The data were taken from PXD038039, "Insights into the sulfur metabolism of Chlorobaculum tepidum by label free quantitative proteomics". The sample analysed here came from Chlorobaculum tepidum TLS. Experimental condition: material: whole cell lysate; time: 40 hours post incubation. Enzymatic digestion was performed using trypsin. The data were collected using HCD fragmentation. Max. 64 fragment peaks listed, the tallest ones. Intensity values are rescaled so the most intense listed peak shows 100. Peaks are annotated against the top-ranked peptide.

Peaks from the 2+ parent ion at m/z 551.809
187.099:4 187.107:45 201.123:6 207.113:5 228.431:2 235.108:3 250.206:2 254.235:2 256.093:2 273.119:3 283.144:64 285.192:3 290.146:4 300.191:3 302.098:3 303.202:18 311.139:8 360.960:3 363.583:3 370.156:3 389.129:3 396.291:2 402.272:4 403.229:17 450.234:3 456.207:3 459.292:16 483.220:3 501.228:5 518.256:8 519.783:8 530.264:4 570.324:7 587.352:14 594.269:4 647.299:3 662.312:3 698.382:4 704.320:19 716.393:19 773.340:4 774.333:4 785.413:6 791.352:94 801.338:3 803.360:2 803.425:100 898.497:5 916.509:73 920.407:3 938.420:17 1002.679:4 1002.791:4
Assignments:
| m/z | ion |
|---|---|
| 303.202 | y3 +GVK |
| 402.272 | y4 +V |
| 459.292 | y5 +G |
| 587.352 | y6 +Q |
| 716.393 | y7 +E |
| 803.425 | y8 +S |
| 916.509 | y9 +I |
| 187.107 | b2 +SV |
| 300.191 | b3 +I |
| 285.192 | y3-H2O |
| 570.324 | y6-NH3 |
| 698.382 | y7-H2O |
| 785.413 | y8-H2O |
| 898.497 | y9-H2O |
| 201.123 | int. IS |
Putative IDs:
  SVISEQGVGVK [high, 99%]
Elemental formula: C47H83N13O17
Theoretical neutral mass: 1101.6030 Da
Explained intensity: 49%
Cleavages seen: 7 of 10
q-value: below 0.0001
Protein: Pyruvate, phosphate dikinase (ppd, Q8KBV0)
Residues: 770-780
Observed mass: 1101.603 Da
Residues the ladder does not order: S1-V2, G9-K11
Apparently also in the isolation window: YFSGEDLDR, 2+, precursor 551.25. Ions: y2 290.146, b2 311.139, y3 403.229, y4 518.256, y5 647.299, y6 704.320, y7 791.352, y8 938.420